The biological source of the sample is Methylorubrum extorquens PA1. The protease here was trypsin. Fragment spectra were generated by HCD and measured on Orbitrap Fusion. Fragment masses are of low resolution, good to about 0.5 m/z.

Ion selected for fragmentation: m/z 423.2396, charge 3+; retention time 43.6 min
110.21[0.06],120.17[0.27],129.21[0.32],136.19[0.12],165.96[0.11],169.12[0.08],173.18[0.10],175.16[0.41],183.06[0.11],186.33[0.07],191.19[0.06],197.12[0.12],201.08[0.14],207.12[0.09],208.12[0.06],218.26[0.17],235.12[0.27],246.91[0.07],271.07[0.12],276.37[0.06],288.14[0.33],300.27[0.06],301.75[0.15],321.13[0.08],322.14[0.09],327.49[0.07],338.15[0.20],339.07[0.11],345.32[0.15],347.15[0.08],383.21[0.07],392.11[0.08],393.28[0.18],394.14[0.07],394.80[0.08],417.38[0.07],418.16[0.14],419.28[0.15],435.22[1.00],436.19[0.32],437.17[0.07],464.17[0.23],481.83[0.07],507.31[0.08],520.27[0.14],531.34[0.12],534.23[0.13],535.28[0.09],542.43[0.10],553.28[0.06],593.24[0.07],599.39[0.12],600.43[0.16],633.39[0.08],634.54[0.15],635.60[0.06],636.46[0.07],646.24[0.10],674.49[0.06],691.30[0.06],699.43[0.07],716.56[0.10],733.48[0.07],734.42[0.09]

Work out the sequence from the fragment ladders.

The precursor sits at m/z 423.2396 with charge 3+, so the neutral mass is 1266.697 Da.

y series, read from the C-terminus, beginning at water plus a proton (19.018):
y1 175.16: +156.14 = R
y2 338.15: +162.99 = Y
y3 435.22: +97.07 = P
y4 534.23: +99.01 = V
Delta (MH+ - last y): 733.47 = residues not identified by this step

From the N-terminus, the b series, with one proton (1.007) as its origin:
b? 520.27: +519.26 = residues not identified by this step
b? 633.39: +113.12 = L/I
b? 734.42: +101.03 = T

Result: (519.26 Da)LTVPYR, incomplete where a mass is shown. Any L could be I.

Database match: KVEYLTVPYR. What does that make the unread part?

KVEY accounts for the 519.26 gap (calc. 519.269).
The peptide's calculated mass is 1266.697 Da.

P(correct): 99%
Interpreted peaks: y1 at 175.16, y2 at 338.15, y3 at 435.22, y3++ at 218.26, y4 at 534.23, b4 at 520.27, b5 at 633.39, b6 at 734.42, y2-NH3 at 321.13, y3-NH3 at 418.16, imm. Y at 136.19, y3 iso1 at 436.19